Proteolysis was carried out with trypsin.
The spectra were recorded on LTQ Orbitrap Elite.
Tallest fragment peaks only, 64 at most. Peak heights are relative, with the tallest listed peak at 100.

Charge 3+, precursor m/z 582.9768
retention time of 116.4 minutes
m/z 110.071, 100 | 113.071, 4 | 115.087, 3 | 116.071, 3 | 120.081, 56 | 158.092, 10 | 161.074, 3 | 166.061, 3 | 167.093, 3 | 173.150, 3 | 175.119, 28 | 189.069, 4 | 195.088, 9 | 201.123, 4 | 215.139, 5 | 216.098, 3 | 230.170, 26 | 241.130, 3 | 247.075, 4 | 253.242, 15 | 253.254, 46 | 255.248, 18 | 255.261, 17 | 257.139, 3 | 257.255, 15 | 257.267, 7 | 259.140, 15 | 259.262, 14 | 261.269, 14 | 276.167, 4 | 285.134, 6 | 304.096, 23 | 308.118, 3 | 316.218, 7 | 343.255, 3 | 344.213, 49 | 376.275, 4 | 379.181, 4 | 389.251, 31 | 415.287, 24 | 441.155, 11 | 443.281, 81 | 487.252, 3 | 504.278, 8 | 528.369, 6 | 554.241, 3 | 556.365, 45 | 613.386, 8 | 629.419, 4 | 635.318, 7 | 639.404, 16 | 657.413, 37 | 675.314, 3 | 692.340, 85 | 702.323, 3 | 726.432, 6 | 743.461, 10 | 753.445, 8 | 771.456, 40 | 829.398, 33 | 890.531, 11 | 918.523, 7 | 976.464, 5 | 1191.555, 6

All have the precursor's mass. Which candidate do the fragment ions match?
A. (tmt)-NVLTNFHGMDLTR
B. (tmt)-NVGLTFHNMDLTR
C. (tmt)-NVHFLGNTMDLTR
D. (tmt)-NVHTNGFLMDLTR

A

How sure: near certain
Matched peaks:
ion	m/z
imm H	110.071
imm F	120.081
y1-NH3	158.092
int GM-CO	161.074
int HG-CO	167.093
y1	175.119
int GM	189.069
int HG	195.088
int LT	215.139
int TN	216.098
tag ion	230.170
int MD	247.075
int FH-CO	257.139
y2-NH3	259.140
y2	276.167
int FH	285.134
int GMD	304.096
a1	316.218
b1	344.213
y3	389.251
a2	415.287
int HGMD	441.155
b2	443.281
y4-NH3	487.252
y4	504.278
a3	528.369
b3	556.365
a4	629.419
y5	635.318
b4-H2O	639.404
b4	657.413
y6-NH3	675.314
y6	692.340
a5	743.461
b5-H2O	753.445
b5	771.456
y7	829.398
a6	890.531
b6	918.523
y8	976.464
y10	1191.555